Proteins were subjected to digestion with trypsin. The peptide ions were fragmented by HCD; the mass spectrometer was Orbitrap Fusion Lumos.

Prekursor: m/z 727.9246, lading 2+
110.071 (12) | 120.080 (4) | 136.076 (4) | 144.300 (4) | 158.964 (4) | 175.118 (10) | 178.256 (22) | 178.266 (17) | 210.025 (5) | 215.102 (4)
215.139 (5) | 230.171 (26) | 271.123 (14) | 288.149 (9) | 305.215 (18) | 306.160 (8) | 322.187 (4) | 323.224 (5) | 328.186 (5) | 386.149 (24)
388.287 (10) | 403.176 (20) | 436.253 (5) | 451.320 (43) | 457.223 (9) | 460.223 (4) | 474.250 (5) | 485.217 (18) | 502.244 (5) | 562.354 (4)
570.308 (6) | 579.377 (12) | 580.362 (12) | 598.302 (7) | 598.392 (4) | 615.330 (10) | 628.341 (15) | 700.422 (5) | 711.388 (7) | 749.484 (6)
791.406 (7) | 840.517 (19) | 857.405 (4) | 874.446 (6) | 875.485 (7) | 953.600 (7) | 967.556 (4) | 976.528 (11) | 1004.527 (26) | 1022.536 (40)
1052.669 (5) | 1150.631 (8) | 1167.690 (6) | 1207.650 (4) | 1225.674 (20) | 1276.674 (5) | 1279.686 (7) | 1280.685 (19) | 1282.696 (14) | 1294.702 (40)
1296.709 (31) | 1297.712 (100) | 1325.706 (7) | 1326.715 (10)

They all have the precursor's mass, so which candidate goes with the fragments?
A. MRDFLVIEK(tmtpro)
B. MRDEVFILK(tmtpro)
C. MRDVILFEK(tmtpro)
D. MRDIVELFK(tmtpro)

Choice C, MRDVILFEK(tmtpro).

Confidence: confident, 99%
Fragment assignments: 120.080 (immonium F), 271.123 (b2-NH3), 288.149 (b2), 305.215 (whole tag), 328.186 (int(DVI)), 386.149 (b3-NH3), 403.176 (b3), 451.320 (y1), 474.250 (a4), 485.217 (b4-NH3), 502.244 (b4), 562.354 (y2-H2O), 580.362 (y2), 598.302 (b5-NH3), 615.330 (b5), 711.388 (b6-NH3), 840.517 (y4), 875.485 (b7), 953.600 (y5), 976.528 (a8), 1004.527 (b8), 1052.669 (y6), 1167.690 (y7)